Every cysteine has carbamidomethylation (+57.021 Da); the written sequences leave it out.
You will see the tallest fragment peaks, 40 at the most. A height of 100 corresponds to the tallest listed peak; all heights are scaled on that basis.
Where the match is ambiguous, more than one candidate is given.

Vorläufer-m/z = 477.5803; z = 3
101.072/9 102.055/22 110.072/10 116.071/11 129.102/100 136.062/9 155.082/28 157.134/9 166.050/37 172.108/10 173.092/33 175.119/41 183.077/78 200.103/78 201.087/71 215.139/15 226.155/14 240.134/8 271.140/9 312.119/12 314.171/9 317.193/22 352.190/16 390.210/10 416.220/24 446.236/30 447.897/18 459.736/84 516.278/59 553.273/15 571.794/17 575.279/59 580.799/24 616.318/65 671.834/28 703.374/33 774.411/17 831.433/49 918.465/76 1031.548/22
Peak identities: y1 = 175.119, y3 = 317.193, y4 = 446.236, y5 = 575.279, y6 = 703.374, y6++ = 352.190, y7 = 774.411, y8 = 831.433, y8++ = 416.220, y9 = 918.465, y9++ = 459.736, y10 = 1031.548, y10++ = 516.278, y11++ = 580.799, y12++ = 616.318, b2 = 200.103, b3 = 271.140, y11-H2O++ = 571.794, y13-NH3++ = 671.834, b2-NH3 = 183.077, a2 = 172.108, int. AE-CO = 173.092, int. AE = 201.087, int. AEL = 314.171, immonium Q = 101.072, immonium E = 102.055
Proposed sequence: AQAELSGAKEEAAR
Match probability: 0.99
PTMs: none
Elemental formula: C58H99N19O23
Calculated monoisotopic mass: 1429.7161 Da
Error: +2.1 ppm
Backbone bonds with an ion: 11 of 13
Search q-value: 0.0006

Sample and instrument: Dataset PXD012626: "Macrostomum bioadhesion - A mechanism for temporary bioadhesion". The sample derives from Macrostomum lignano. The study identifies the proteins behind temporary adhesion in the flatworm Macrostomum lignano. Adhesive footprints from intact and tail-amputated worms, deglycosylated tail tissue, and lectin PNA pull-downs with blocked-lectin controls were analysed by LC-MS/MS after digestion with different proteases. Conditions of this sample: strain: DV1. Proteolytic enzyme: trypsin. Spectra were recorded on Q Exactive using HCD fragmentation.